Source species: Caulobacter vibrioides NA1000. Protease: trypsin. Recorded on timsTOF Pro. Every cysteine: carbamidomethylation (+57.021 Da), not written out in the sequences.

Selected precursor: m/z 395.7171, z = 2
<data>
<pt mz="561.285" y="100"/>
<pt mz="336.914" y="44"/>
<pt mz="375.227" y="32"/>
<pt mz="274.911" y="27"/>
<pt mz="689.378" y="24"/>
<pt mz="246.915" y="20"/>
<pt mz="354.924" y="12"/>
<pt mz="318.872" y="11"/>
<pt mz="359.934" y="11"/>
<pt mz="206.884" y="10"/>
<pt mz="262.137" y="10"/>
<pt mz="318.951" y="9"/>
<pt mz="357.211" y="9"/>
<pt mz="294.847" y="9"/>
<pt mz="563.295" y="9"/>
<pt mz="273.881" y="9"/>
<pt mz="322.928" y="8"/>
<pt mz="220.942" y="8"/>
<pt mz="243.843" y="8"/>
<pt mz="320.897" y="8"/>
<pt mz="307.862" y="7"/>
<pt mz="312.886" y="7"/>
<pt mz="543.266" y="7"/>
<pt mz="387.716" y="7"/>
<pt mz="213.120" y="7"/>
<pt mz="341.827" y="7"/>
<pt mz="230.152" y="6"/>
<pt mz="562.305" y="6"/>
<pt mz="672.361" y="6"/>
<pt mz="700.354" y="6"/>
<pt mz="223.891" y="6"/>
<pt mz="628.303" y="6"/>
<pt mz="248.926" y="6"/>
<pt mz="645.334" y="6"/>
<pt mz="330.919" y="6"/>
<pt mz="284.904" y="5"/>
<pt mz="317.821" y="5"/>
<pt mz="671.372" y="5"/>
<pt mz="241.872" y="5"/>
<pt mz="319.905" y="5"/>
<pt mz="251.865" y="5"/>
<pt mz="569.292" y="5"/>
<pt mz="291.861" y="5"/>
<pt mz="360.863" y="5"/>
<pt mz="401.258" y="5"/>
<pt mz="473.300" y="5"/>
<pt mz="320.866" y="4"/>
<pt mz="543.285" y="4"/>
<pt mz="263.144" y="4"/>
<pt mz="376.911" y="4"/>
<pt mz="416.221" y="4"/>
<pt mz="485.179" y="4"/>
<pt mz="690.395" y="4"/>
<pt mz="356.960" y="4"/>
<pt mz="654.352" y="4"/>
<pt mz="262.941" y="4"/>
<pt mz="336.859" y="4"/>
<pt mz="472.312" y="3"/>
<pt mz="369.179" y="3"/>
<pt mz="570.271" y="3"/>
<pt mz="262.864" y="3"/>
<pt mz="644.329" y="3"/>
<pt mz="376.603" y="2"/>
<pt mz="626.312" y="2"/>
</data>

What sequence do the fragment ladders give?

The precursor, m/z 395.7171 with charge state 2+, has neutral mass 789.420 Da.

Beginning at water plus a proton (19.018), read the y ions from the C-terminus:
y2 262.137: +243.119 = a gap that fits D + K, or G + W, or R + S (order open)
y3 375.227: +113.090 = L/I
y5 561.285: +186.058 = a gap that fits A + D, or E + G (order open)
y6 689.378: +128.093 = K
Final y -> MH+: 101.05 = T

The b ladder begins at 1.007 (a proton) and is read from the N-terminus:
b2 230.152: +229.145 = a gap that fits K + T (order open)
b 416.221: +186.069 = a gap that fits W, or A + D, or E + G (order open)
b 644.329: +228.108 = a gap that fits D + L/I, or E + V, or M + P (order open)
Remainder from the last b ion to MH+ minus water: 128.09 = K

From b 644.329, y 262.137 and the neutral mass: 115.03 = D

Sequence with mass gaps: TK(186.069 Da)LDK. L is written for L/I.

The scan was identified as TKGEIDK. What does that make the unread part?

186.069: GE, 186.064 by calculation
The peptide's calculated mass is 789.423 Da.

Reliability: good, 95%
Matched peaks: 262.137 [y2], 375.227 [y3], 561.285 [y5], 689.378 [y6], 230.152 [b2], 416.221 [b4], 644.329 [b6], 357.211 [y3-H2O], 543.285 [y5-H2O], 671.372 [y6-H2O], 672.361 [y6-NH3], 213.120 [b2-NH3], 626.312 [b6-H2O]